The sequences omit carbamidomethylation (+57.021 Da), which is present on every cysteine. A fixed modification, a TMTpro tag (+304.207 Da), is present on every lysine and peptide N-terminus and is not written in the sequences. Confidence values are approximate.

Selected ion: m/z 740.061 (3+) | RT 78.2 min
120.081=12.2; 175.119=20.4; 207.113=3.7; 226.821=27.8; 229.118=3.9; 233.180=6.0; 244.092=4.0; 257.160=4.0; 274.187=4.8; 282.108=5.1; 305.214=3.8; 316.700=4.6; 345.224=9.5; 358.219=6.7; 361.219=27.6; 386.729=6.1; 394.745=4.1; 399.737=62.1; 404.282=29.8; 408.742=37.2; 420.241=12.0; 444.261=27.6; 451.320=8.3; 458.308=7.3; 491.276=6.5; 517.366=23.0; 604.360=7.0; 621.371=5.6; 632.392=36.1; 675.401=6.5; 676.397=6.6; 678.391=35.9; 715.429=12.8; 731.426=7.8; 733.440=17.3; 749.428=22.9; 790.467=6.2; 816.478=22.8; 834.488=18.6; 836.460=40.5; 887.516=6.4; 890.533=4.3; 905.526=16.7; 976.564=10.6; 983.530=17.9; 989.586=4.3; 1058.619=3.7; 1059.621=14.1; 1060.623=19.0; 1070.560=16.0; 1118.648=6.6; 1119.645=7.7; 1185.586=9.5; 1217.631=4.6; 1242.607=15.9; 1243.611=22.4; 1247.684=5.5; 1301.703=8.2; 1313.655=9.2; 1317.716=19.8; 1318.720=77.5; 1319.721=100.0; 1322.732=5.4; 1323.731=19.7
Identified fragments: {"imm F": 120.08, "y1": 175.12, "internal ID": 229.12, "internal AGD": 244.09, "y2-NH3": 257.16, "y2": 274.19, "intact tag": 305.21, "y3": 345.22, "b1": 404.28, "y4": 458.31, "b2": 517.37, "y5": 621.37, "b3": 632.39, "y6": 678.39, "b4-H2O": 715.43, "b4": 733.44, "y7": 749.43, "b5-H2O": 816.48, "b5": 834.49, "y8": 836.46, "b6-H2O": 887.52, "b6": 905.53, "b7": 976.56, "y9": 983.53, "y10": 1070.56, "y11": 1185.59, "b10-H2O": 1217.63, "y12": 1242.61, "y12 iso1": 1243.61, "y13": 1313.66}
Possible peptides:
1) VIDTTAAGDSFSAGYLAVR: very strong, 99%
Elemental formula: C92[13C]7H157N23[15N]2O32 | Calculated monoisotopic mass: 2217.1602 Da | Bonds covered: 18 of 18 | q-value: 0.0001
Looks chimeric with: DALALTLDSVR, 2+, precursor 739.43. Ions: y3 361.22, b2 491.28, b3 604.36, b4 675.40, y10 1058.62

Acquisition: For digestion, trypsin was used. Mass spectrometer used: Orbitrap Fusion Lumos.